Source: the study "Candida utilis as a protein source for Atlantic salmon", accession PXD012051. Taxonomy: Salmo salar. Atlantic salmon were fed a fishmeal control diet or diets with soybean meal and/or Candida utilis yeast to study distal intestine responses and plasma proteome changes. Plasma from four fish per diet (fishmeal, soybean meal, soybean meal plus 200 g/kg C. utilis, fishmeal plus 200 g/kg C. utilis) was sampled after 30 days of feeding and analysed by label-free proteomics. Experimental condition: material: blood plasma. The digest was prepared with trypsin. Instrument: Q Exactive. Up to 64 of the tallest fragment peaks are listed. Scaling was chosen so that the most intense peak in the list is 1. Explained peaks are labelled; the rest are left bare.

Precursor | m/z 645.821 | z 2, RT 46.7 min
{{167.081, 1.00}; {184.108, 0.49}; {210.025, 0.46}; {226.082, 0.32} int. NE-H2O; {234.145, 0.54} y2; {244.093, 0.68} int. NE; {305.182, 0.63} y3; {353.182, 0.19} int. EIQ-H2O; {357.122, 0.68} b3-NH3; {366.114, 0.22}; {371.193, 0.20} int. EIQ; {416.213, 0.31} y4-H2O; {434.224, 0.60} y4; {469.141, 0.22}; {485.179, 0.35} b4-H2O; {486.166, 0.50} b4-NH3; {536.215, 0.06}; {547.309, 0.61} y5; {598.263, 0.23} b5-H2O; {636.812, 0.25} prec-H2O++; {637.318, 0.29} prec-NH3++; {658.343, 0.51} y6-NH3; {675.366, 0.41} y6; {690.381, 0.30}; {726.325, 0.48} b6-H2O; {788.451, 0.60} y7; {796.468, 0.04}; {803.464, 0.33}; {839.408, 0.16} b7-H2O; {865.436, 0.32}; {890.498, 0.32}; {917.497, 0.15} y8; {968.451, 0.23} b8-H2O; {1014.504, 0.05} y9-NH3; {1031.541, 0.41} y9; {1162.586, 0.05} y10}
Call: QMNEIQIEASK, probability 99%
Molecular formula: C53H91N15O20S | Calculated mass: 1289.6286 Da | Matched intensity: 71% | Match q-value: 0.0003 | Order not fixed by the main ion series: S10-K11